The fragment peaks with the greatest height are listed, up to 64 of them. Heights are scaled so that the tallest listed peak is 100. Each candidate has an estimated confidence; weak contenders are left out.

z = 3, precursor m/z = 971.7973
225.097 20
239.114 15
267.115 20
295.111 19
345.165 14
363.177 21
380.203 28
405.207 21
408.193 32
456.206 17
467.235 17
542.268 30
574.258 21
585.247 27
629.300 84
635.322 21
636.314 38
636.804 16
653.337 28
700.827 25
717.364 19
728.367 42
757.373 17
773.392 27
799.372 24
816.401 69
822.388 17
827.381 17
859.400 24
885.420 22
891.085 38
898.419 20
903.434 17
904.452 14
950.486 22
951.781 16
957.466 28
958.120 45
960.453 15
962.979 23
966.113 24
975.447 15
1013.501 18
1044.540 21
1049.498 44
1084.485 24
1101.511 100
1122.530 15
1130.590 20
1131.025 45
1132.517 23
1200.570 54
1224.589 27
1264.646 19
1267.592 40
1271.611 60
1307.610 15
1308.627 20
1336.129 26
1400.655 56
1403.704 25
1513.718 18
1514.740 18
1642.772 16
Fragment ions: 405.21 = y3 | 542.27 = y4 | 629.30 = y5 | 728.37 = y6 | 859.40 = y7 | 1101.51 = y9 | 1200.57 = y10 | 1049.50 = y18²⁺ | 1131.03 = y19²⁺ | 1267.59 = y22²⁺ | 1336.13 = y23²⁺ | 891.09 = y23³⁺ | 380.20 = b3 | 467.24 = b4 | 653.34 = b6 | 816.40 = b7 | 1271.61 = b11 | 1400.66 = b12 | 700.83 = b12²⁺ | 1513.72 = b13 | 757.37 = b13²⁺ | 1642.77 = b14 | 1084.49 = y9-NH3 | 1122.53 = y19-NH3²⁺ | 363.18 = b3-NH3 | 635.32 = b6-H2O | 799.37 = b7-NH3 | 898.42 = b16-NH3²⁺ | 966.11 = prec-NH3³⁺ | 225.10 = internal-HS | 239.11 = internal-HT | 456.21 = internal-PTQE | 585.25 = internal-PTQEE
Peptide: (carb)-AKHSSVYPTQEELEAVQNMVSHTER (near certain, 99%)
Modified residues: carbamylation on the N-terminus
Elemental formula: C122H193N37O44S
Bonds covered: 16 of 24
Taxon: Homo sapiens

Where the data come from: Species sampled: Homo sapiens. Conditions of this sample: strain: LoVo. The technique used to fragment the peptides was HCD.